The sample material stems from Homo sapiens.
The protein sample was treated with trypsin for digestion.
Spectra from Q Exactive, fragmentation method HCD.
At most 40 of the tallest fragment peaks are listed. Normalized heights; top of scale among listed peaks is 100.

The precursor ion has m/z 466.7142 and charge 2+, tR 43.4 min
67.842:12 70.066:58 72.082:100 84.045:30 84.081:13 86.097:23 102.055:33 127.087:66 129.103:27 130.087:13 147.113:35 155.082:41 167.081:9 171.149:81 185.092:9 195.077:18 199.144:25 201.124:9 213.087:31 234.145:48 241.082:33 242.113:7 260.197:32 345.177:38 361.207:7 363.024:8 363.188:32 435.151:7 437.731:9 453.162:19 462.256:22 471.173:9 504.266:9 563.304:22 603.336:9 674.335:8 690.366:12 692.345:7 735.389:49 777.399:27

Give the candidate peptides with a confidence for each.
[-17.0265]-QEETVESK (near certain, 99%)

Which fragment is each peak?
m/z 72.08: Imm-V
m/z 84.05: a1
m/z 84.08: Imm-K-NH3
m/z 102.06: Imm-E
m/z 129.10: y1-H2O
m/z 130.09: y1-NH3
m/z 147.11: y1
m/z 201.12: int(TV)
m/z 213.09: a2
m/z 234.15: y2
m/z 241.08: b2
m/z 345.18: y3-H2O
m/z 363.19: y3
m/z 453.16: b4-H2O
m/z 462.26: y4
m/z 471.17: b4
m/z 563.30: y5
m/z 674.34: y6-H2O
m/z 692.35: y6

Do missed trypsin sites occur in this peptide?
None were missed.